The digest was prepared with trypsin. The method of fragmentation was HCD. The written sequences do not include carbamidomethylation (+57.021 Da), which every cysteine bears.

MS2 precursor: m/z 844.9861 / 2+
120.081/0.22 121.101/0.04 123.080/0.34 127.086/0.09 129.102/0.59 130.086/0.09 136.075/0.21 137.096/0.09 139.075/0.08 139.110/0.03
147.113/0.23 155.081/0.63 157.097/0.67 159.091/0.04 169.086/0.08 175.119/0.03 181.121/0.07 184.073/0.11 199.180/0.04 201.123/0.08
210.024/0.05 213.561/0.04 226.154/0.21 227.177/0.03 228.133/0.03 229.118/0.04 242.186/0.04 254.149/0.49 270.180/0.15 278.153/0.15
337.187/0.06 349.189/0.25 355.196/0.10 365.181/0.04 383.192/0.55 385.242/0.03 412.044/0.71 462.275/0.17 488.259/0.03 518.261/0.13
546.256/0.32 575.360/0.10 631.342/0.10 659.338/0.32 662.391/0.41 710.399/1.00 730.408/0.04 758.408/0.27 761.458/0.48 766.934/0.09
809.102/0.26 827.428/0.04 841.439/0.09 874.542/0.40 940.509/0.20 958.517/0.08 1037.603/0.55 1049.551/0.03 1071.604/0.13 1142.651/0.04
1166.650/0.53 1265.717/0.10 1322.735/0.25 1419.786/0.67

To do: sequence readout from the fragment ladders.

The precursor ion at m/z 844.9861 carries charge 2+, so its neutral mass is 1687.958 Da.

In the y series, reading runs from the C-terminus and begins at water plus a proton (19.018):
y1 147.113: +128.095 = K
y2 278.153: +131.040 = M
y3 349.189: +71.036 = A
y4 462.275: +113.086 = L/I
y5 575.360: +113.085 = L/I
y6 662.391: +87.031 = S
y7 761.458: +99.067 = V
y8 874.542: +113.084 = L/I
y9 1037.603: +163.061 = Y
y10 1166.650: +129.047 = E
y11 1265.717: +99.067 = V
y12 1322.735: +57.018 = G
y13 1419.786: +97.051 = P
Between the last y ion and the whole peptide (MH+): 269.18 = a gap, perhaps L/I + R

b ladder from the N-terminus, baseline proton = 1.007:
b ion 157.097: +156.090 = a gap, perhaps R, or G + V
b ion 270.180: +113.083 = L/I

These singly charged ions give only part of the sequence: <gap 156.090>LPGVEYLVSLLAMK. I and L are not distinguished.

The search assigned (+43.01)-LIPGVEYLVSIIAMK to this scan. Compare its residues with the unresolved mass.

156.090 = (+43.01)-L (calculated 156.090)
Peptide mass: 1687.958 Da (calculated).

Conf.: secure
What each peak is: [(710.399, "y13²⁺"), (1419.786, "y13"), (157.097, "b1"), (155.081, "int(PG)"), (129.102, "a1"), (383.192, "int(PGVE)"), (1037.603, "y9"), (1166.650, "y10"), (254.149, "int(PGV)"), (761.458, "y7"), (662.391, "y6"), (874.542, "y8"), (546.256, "int(PGVEY)"), (659.338, "int(PGVEYL)"), (349.189, "y3"), (1322.735, "y12"), (147.113, "y1"), (136.075, "immonium Y"), (462.275, "y4"), (278.153, "y2"), (270.180, "b2"), (1265.717, "y11"), (575.360, "y5"), (127.086, "int(PG-CO)"), (130.086, "y1-NH3"), (766.934, "y14²⁺"), (201.123, "int(SI)"), (242.186, "a2"), (229.118, "int(VE)"), (199.180, "int(II-CO)"), (227.177, "int(II)"), (385.242, "int(SIIA)")]